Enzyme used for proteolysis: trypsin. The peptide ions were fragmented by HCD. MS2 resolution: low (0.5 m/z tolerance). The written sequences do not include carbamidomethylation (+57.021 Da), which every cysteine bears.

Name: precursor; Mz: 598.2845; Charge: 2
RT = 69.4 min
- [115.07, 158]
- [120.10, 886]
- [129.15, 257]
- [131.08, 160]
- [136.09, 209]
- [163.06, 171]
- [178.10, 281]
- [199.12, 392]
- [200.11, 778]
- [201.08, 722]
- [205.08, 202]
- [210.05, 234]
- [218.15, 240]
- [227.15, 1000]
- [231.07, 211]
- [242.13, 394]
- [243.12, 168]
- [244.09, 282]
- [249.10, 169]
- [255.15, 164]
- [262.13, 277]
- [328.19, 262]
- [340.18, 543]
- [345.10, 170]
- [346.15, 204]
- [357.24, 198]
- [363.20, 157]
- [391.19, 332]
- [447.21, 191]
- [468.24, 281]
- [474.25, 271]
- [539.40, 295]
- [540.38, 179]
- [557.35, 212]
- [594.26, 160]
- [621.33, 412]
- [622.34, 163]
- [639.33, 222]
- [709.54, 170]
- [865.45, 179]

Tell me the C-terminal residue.
Alanine, A.

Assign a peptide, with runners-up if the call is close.
FGGEFTPELQA
P(correct): 99%

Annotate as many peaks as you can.
y2-H2O at 200.11, b2 at 205.08, y2 at 218.15, b3-H2O at 244.09, b3 at 262.13, a4 at 363.20, b4 at 391.19, y5 at 557.35, b6-H2O at 621.33, b6-H2O isotope at 622.34, b6 at 639.33, b8 at 865.45

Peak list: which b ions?
b2, b3, b4, b6 and b8.

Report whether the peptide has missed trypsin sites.
The peptide contains none.

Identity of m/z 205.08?
m/z 205.08 is identified as b2, representing the first 2 residues (FG), charge 1+.